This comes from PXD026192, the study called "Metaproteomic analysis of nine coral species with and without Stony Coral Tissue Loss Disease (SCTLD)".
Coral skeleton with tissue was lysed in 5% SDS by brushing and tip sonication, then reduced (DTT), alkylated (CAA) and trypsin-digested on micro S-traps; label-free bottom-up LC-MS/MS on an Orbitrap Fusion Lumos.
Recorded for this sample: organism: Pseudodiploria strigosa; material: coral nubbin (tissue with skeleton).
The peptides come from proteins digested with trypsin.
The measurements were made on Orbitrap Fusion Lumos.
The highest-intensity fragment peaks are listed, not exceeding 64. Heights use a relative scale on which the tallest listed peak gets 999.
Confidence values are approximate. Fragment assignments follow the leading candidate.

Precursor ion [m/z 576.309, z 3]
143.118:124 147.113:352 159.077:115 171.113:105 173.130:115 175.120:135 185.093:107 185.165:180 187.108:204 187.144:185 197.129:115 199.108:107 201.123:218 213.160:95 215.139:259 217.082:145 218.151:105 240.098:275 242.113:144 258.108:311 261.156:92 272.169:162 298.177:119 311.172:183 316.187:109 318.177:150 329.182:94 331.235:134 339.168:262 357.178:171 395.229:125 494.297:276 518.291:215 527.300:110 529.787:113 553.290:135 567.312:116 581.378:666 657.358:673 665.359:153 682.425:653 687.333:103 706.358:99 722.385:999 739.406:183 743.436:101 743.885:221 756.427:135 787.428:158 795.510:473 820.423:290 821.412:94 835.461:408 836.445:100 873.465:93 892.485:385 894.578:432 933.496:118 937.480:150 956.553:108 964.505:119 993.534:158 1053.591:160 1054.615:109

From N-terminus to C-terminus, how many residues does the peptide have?
Length: 17 residues.

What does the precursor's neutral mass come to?
In daltons, 1725.905, from (m/z − 1.00728) × 3.

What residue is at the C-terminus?
That is lysine (K).

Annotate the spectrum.
147.113: y1
218.151: y2
331.235: y3
657.358: y7
329.182: y7 2+
756.427: y8
956.553: y10
1053.591: y11
527.300: y11 2+
171.113: b2
201.123: y2-NH3
739.406: y8-NH3
518.291: y11-H2O 2+
567.312: y12-NH3 2+
143.118: a2
298.177: internal PTV
311.172: internal VPGG
357.178: internal GDLA
395.229: internal PPTV
494.297: internal PPTVV

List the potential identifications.
GINYEPPTVVPGGDLAK - very high, 99%

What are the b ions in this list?
b2.